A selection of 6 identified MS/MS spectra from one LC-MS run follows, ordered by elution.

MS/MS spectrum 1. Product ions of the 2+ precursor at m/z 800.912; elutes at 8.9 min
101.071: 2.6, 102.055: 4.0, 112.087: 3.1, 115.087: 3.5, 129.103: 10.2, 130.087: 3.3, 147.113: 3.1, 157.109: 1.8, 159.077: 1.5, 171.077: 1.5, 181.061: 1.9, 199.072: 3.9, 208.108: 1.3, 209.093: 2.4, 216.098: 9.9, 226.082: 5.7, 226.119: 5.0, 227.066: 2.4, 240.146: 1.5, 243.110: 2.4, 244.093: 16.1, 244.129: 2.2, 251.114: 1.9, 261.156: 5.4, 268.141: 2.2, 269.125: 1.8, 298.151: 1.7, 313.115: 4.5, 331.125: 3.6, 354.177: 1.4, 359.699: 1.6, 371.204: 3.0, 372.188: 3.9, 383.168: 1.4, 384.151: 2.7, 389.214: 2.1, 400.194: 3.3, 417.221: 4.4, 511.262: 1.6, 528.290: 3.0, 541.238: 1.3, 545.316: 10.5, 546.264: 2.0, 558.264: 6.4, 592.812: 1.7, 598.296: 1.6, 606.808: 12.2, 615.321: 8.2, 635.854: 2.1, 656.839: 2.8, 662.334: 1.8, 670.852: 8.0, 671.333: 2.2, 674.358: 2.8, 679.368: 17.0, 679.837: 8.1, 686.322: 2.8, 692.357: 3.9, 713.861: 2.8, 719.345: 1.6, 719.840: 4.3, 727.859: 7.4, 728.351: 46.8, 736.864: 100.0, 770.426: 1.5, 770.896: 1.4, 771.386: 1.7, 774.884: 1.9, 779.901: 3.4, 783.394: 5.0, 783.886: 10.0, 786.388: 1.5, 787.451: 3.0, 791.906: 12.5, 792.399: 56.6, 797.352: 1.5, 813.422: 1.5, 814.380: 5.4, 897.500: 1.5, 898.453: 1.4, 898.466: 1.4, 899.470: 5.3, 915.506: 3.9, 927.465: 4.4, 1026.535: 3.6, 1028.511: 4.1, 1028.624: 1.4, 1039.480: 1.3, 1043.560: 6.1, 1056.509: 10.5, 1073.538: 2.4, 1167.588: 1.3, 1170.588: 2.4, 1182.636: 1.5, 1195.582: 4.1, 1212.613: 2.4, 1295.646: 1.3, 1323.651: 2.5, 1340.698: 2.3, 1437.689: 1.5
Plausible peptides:
1. NESARQQLERQNK | confident, 99%
Elemental formula: C63H109N25O24
Bond coverage: 10 of 12
Organism: Mus musculus
Precursor neutral mass: 1599.809 Da
Matched peaks:
| m/z | ion |
|---|---|
| 101.071 | imm Q |
| 102.055 | imm E |
| 112.087 | imm R-NH3 |
| 129.103 | y1-H2O |
| 130.087 | y1-NH3 |
| 147.113 | y1 |
| 159.077 | SA internal |
| 216.098 | a2 |
| 226.082 | b2-H2O |
| 227.066 | b2-NH3 |
| 243.110 | QN internal |
| 244.093 | b2 |
| 244.129 | y2-NH3 |
| 261.156 | y2 |
| 313.115 | b3-H2O |
| 331.125 | b3 |
| 371.204 | y3-H2O |
| 372.188 | y3-NH3 |
| 384.151 | b4-H2O |
| 389.214 | y3 |
| 528.290 | y4-NH3 |
| 541.238 | b5-NH3 |
| 545.316 | y4 |
| 558.264 | b5 |
| 598.296 | b10-NH3++ |
| 606.808 | b10++ |
| 635.854 | y10++ |
| 670.852 | y11-NH3++ |
| 674.358 | y5 |
| 679.368 | y11++ |
| 686.322 | b6 |
| 719.345 | b12-NH3++ |
| 727.859 | b12++ |
| 786.388 | a7 |
| 791.906 | p-H2O++ |
| 792.399 | p-NH3++ |
| 797.352 | b7-NH3 |
| 814.380 | b7 |
| 897.500 | y7-H2O |
| 899.470 | a8 |
| 915.506 | y7 |
| 927.465 | b8 |
| 1026.535 | y8-NH3 |
| 1028.511 | a9 |
| 1039.480 | b9-NH3 |
| 1043.560 | y8 |
| 1056.509 | b9 |
| 1182.636 | y9-NH3 |
| 1195.582 | b10-NH3 |
| 1212.613 | b10 |
| 1323.651 | b11-NH3 |
| 1340.698 | y11-NH3 |
| 1437.689 | b12-NH3 |

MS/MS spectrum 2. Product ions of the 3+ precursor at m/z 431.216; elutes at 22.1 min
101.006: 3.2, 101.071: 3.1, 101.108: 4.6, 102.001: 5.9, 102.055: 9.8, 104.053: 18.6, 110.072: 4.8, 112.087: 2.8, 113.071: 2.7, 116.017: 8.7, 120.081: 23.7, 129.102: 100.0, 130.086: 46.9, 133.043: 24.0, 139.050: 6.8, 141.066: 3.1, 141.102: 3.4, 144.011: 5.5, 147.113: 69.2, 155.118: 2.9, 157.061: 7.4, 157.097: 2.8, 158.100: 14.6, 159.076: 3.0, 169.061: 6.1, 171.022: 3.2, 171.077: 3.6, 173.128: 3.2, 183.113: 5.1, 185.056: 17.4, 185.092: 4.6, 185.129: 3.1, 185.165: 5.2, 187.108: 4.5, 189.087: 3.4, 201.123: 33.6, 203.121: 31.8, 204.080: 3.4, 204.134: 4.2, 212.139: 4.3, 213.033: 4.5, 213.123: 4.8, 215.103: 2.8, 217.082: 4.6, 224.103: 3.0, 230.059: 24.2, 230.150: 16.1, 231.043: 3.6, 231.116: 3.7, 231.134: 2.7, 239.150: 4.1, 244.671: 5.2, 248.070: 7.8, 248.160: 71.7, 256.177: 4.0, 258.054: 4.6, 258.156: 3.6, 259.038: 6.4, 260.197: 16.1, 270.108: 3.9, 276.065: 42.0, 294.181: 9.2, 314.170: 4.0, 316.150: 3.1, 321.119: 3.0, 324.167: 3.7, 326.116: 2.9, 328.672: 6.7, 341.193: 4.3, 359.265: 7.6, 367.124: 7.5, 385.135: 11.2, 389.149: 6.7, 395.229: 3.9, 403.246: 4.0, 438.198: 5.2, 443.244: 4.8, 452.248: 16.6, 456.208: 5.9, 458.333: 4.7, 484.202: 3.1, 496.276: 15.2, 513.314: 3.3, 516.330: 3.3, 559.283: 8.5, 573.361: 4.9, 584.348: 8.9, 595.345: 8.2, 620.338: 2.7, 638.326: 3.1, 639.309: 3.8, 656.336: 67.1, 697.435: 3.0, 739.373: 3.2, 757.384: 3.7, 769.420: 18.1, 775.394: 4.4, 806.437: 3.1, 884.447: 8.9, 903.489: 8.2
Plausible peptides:
1. C[Carbamidomethyl]DLPSRTVDTK | confident, 99%
Elemental formula: C52H90N16O20S
Bond coverage: 5 of 10
Organism: Mus musculus
Precursor neutral mass: 1290.626 Da
Matched peaks:
| m/z | ion |
|---|---|
| 101.108 | imm K |
| 112.087 | imm R-NH3 |
| 129.102 | y1-H2O |
| 130.086 | y1-NH3 |
| 133.043 | a1 |
| 147.113 | y1 |
| 230.150 | y2-H2O |
| 231.134 | y2-NH3 |
| 248.070 | a2 |
| 248.160 | y2 |
| 258.054 | b2-H2O |
| 276.065 | b2 |
| 316.150 | TVD internal |
| 341.193 | PSR internal |
| 389.149 | b3 |
| 443.244 | y8-H2O++ |
| 452.248 | y8++ |
| 656.336 | PSRTVD internal |
| 806.437 | y7 |
| 903.489 | y8 |

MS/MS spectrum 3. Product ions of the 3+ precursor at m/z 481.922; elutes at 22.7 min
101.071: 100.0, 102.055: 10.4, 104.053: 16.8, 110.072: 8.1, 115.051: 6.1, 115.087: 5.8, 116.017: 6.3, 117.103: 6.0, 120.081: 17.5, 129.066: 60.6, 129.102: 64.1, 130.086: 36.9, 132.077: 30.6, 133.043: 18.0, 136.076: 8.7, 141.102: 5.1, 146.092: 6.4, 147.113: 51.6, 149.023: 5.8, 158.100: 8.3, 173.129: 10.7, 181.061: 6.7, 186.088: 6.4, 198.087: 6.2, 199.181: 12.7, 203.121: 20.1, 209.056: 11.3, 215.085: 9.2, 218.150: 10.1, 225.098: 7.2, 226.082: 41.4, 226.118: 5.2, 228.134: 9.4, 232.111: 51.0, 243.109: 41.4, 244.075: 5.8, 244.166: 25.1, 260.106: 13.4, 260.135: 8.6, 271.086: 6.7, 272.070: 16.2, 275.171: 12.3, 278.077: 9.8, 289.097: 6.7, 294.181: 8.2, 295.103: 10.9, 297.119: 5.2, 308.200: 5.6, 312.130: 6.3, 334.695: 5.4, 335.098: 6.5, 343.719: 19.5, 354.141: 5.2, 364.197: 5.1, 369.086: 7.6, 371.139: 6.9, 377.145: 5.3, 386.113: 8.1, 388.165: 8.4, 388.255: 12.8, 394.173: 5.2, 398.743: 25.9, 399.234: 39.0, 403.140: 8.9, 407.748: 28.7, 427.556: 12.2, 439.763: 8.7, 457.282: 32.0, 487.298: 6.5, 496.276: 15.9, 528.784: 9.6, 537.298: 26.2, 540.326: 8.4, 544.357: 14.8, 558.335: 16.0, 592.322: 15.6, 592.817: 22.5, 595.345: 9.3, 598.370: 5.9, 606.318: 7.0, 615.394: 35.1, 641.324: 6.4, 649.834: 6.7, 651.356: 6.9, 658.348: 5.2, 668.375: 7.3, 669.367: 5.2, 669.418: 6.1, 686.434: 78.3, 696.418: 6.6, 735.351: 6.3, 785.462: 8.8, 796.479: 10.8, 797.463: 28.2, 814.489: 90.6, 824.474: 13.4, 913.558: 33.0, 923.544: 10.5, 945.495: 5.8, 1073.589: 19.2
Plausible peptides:
1. GANQC[Carbamidomethyl]VQAARLGAK | confident, 99%
Elemental formula: C58H102N22O19S
Bond coverage: 12 of 13
Organism: Mus musculus
Precursor neutral mass: 1442.744 Da
Matched peaks:
| m/z | ion |
|---|---|
| 101.071 | a2 |
| 129.066 | b2 |
| 129.102 | y1-H2O |
| 130.086 | y1-NH3 |
| 133.043 | imm C(cam) |
| 147.113 | y1 |
| 186.088 | AN internal |
| 218.150 | y2 |
| 225.098 | b3-H2O |
| 226.082 | b3-NH3 |
| 228.134 | VQ internal |
| 232.111 | C[Carbamidomethyl]V-CO internal |
| 243.109 | b3 |
| 260.106 | C[Carbamidomethyl]V internal |
| 275.171 | y3 |
| 289.097 | QC[Carbamidomethyl] internal |
| 308.200 | y6++ |
| 343.719 | y7++ |
| 354.141 | b4-NH3 |
| 388.165 | QC[Carbamidomethyl]V internal |
| 388.255 | y4 |
| 399.234 | y8-NH3++ |
| 403.140 | NQC[Carbamidomethyl] internal |
| 407.748 | y8++ |
| 457.282 | y9++ |
| 528.784 | y10-NH3++ |
| 537.298 | y10++ |
| 544.357 | y5 |
| 592.817 | y11-NH3++ |
| 598.370 | y6-NH3 |
| 615.394 | y6 |
| 649.834 | y12-NH3++ |
| 658.348 | y12++ |
| 686.434 | y7 |
| 797.463 | y8-NH3 |
| 814.489 | y8 |
| 913.558 | y9 |
| 1073.589 | y10 |

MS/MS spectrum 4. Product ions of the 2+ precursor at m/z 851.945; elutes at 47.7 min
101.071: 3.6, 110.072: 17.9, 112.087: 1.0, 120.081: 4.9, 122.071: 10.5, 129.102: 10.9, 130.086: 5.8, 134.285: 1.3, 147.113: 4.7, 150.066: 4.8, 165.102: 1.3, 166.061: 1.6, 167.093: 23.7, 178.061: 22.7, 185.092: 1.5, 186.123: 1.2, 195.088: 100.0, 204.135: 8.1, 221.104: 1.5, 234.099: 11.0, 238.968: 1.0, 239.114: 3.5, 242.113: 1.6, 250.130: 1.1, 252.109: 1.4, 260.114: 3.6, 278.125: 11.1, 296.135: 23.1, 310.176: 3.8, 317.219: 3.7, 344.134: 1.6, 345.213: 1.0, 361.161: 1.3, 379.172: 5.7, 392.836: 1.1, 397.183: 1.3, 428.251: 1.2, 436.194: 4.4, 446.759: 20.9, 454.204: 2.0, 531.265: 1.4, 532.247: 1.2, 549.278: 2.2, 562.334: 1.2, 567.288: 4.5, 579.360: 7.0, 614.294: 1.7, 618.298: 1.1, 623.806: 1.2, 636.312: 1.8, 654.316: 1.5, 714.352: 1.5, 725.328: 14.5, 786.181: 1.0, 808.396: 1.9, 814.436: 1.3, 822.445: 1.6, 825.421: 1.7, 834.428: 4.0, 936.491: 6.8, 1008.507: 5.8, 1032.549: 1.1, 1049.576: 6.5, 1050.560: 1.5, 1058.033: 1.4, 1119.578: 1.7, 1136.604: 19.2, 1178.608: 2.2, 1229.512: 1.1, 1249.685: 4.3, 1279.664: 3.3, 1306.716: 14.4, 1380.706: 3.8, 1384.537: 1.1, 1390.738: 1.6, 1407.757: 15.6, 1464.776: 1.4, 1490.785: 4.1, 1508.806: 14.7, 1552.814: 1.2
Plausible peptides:
1. GHTTGLSLNNERLYK | confident, 99%
Elemental formula: C73H119N23O24
Bond coverage: 11 of 14
Organism: Mus musculus
Precursor neutral mass: 1701.875 Da
Matched peaks:
| m/z | ion |
|---|---|
| 110.072 | imm H |
| 112.087 | imm R-NH3 |
| 129.102 | y1-H2O |
| 130.086 | y1-NH3 |
| 147.113 | y1 |
| 167.093 | a2 |
| 195.088 | b2 |
| 221.104 | HT-H2O internal |
| 239.114 | HT internal |
| 278.125 | b3-H2O |
| 296.135 | b3 |
| 310.176 | y2 |
| 379.172 | b4-H2O |
| 397.183 | b4 |
| 428.251 | LSLN internal |
| 436.194 | b5-H2O |
| 454.204 | b5 |
| 549.278 | b6-H2O |
| 562.334 | y4-NH3 |
| 567.288 | b6 |
| 579.360 | y4 |
| 636.312 | b7-H2O |
| 654.316 | b7 |
| 814.436 | y14-H2O++ |
| 822.445 | y6 |
| 936.491 | y7 |
| 1032.549 | y8-NH3 |
| 1049.576 | y8 |
| 1119.578 | y9-NH3 |
| 1136.604 | y9 |
| 1249.685 | y10 |
| 1306.716 | y11 |
| 1390.738 | y12-NH3 |
| 1407.757 | y12 |
| 1490.785 | y13-H2O |
| 1508.806 | y13 |

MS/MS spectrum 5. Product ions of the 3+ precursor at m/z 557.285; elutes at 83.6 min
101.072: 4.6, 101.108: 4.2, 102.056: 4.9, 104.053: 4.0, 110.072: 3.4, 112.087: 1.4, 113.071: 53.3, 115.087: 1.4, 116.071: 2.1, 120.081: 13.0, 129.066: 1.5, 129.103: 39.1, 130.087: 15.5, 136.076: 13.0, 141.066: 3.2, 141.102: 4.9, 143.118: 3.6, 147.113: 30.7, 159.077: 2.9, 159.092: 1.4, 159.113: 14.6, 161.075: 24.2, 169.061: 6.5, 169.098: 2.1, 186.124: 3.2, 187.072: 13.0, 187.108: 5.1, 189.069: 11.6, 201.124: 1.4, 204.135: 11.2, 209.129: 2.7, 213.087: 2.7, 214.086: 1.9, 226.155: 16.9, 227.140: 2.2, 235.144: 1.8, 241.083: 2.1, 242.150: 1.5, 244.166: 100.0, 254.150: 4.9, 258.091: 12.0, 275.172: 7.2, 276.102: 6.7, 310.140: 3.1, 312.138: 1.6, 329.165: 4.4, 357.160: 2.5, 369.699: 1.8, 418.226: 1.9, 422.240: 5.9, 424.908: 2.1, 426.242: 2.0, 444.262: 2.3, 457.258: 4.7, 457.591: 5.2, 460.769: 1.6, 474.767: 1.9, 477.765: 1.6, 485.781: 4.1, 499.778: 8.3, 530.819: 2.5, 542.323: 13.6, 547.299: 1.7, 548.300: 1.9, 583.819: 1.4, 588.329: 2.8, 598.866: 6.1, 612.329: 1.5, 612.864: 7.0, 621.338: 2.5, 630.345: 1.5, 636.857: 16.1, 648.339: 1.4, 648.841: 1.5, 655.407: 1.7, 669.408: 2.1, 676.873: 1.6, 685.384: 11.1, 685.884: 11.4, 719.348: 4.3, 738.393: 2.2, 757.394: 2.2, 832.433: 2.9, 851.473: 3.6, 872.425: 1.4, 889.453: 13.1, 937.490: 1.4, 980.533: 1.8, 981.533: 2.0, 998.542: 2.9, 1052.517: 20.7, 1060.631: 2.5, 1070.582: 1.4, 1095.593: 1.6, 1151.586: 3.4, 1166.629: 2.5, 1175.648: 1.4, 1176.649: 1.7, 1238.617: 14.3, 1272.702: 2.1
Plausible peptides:
1. GMSVYGLGRQVYDPK | probable, 90%
Elemental formula: C74H116N20O22S
Bond coverage: 5 of 14
Organism: Mus musculus
Precursor neutral mass: 1668.833 Da
Matched peaks:
| m/z | ion |
|---|---|
| 101.072 | imm Q |
| 101.108 | imm K |
| 104.053 | imm M |
| 112.087 | imm R-NH3 |
| 129.103 | y1-H2O |
| 130.087 | y1-NH3 |
| 136.076 | imm Y |
| 147.113 | y1 |
| 161.075 | a2 |
| 189.069 | b2 |
| 226.155 | y2-H2O |
| 227.140 | y2-NH3 |
| 244.166 | y2 |
| 258.091 | b3-H2O |
| 276.102 | b3 |
| 357.160 | b4-H2O |
| 547.299 | RQVY internal |
| 648.339 | y11++ |
| 648.841 | y11++ 13C |
Apparently also in the isolation window: EGIPPDQQRLIFAGK, 3+, precursor 556.97. Ions: b2 187.072, y2 204.135, y3 275.172, y4 422.240, y9 1060.631, y10 1175.648, y11 1272.702

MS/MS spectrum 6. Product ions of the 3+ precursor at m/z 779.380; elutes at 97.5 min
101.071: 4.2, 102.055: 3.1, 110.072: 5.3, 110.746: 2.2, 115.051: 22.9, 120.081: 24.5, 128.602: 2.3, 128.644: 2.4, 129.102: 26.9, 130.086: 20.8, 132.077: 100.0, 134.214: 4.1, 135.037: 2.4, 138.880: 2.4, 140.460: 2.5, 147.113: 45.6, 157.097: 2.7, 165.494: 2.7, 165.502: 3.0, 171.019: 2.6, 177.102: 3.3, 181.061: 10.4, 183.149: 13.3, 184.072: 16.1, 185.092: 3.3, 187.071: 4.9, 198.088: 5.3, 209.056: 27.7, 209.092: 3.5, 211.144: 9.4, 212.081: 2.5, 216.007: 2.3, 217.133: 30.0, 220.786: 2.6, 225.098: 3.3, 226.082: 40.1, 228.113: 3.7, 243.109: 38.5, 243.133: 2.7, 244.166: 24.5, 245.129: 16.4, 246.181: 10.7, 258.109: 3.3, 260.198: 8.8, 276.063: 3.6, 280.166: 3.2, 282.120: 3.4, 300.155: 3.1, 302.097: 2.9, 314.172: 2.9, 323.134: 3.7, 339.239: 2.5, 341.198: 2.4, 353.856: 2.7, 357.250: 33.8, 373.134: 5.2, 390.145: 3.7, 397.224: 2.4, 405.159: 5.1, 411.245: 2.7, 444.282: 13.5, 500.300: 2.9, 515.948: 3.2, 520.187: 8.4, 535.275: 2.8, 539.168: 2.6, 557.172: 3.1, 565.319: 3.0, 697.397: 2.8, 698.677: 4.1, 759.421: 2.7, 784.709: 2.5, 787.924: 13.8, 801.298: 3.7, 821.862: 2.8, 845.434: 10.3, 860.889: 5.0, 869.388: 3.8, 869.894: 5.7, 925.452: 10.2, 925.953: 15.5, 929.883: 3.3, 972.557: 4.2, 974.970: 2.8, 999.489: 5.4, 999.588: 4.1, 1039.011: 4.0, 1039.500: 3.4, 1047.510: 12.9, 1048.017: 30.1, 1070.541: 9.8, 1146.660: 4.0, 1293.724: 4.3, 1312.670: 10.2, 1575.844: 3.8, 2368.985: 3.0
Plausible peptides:
1. NQPFC[Carbamidomethyl]DGSHFFQRTGLSPLK | confident, 99%
Elemental formula: C104H154N30O30S
Bond coverage: 12 of 19
Organism: Mus musculus
Precursor neutral mass: 2335.118 Da
Matched peaks:
| m/z | ion |
|---|---|
| 101.071 | imm Q |
| 110.072 | imm H |
| 120.081 | imm F |
| 129.102 | y1-H2O |
| 130.086 | y1-NH3 |
| 147.113 | y1 |
| 225.098 | b2-H2O |
| 226.082 | b2-NH3 |
| 243.109 | b2 |
| 260.198 | y2 |
| 282.120 | GSH internal |
| 323.134 | b3-NH3 |
| 339.239 | y3-H2O |
| 357.250 | y3 |
| 405.159 | PFC[Carbamidomethyl] internal |
| 444.282 | y4 |
| 500.300 | y9++ |
| 520.187 | PFC[Carbamidomethyl]D internal |
| 565.319 | y10-NH3++ |
| 698.677 | y18+++ |
| 759.421 | y13++ |
| 787.924 | y14++ |
| 801.298 | b7-H2O |
| 845.434 | y15++ |
| 925.452 | y16++ |
| 925.953 | y16++ 13C |
| 999.588 | y9 |
| 1039.011 | y18-NH3++ |
| 1047.510 | y18++ |
| 1048.017 | y18++ 13C |
| 1146.660 | y10 |
| 1293.724 | y11 |

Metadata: Source species: Mus musculus. The protease used was trypsin. Fragment ions were generated by HCD.